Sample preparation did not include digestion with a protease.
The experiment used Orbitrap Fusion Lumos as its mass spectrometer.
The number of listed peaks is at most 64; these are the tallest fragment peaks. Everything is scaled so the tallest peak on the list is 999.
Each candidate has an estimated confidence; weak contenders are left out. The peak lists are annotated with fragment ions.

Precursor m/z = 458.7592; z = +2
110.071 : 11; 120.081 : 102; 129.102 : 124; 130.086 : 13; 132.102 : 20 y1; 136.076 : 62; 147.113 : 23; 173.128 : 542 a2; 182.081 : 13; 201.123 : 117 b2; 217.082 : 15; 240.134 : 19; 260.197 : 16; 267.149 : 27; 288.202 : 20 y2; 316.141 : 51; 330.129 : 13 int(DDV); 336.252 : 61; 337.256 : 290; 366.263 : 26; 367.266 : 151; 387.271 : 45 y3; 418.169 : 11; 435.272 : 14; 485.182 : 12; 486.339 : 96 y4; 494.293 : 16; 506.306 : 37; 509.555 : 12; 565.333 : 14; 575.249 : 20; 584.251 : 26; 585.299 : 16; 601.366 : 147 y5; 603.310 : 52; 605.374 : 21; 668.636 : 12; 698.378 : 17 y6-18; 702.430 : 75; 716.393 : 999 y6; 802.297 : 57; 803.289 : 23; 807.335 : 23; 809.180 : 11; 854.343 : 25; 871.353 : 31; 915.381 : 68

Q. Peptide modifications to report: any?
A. Nope.

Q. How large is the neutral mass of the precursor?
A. 915.504 Da, from (m/z − 1.00728) × 2.

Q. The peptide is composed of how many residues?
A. Length: 8 residues.

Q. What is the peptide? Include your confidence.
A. SIDDVVRL (prob. 99%)

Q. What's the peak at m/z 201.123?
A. The ion b2 gives the peak at m/z 201.123; it corresponds to the first 2 residues (SI), charge 1+.

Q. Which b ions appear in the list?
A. b2.

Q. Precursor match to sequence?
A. From the calculated m/z, 458.7585, an error of +1.4 ppm follows.

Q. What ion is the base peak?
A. The ion observed at m/z 716.393 is y6. It represents the last 6 residues (DDVVRL), charge 1+.